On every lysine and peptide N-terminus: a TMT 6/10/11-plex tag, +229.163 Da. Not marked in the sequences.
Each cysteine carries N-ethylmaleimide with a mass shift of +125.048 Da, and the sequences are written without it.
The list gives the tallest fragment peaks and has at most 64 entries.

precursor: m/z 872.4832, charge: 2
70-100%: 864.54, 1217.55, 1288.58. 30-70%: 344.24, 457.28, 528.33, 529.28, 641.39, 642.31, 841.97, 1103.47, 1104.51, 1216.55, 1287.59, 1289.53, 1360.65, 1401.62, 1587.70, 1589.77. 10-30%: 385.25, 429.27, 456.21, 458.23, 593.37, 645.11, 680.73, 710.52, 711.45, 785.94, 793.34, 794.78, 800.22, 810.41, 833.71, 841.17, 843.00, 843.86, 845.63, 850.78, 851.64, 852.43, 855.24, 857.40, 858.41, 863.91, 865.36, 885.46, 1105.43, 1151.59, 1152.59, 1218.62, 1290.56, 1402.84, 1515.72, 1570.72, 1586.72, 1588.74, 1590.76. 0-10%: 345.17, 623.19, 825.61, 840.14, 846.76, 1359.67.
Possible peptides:
1) NLALCPANHAPLR (confidence 99%)
Molecular formula: C74[13C]4H127N22[15N]O20S; Theoretical neutral mass: 1742.9453 Da; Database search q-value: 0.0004; Source protein: Catenin beta-1 (Ctnnb1, Q02248); Protein positions: 516-528; Measured neutral mass: 1742.952 Da
Fragment matches:
1288.58 → b9
528.33 → b3
457.28 → b2
641.39 → b4
344.24 → b1
1103.47 → y9
1289.53 → b9 13C
1287.59 → y11
1216.55 → y10
852.43 → b5-NH3
429.27 → a2
858.41 → y8-NH3
385.25 → y3
456.21 → y4
857.40 → y8-H2O
1151.59 → b8
593.37 → y5
458.23 → b2 13C
1359.67 → b10

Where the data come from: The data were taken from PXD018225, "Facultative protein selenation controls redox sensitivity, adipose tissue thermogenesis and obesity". Source species: Mus musculus. Digest: trypsin. Mass spectrometer LTQ Orbitrap Velos, fragmentation CID. MS2 resolution: low (0.5 m/z tolerance).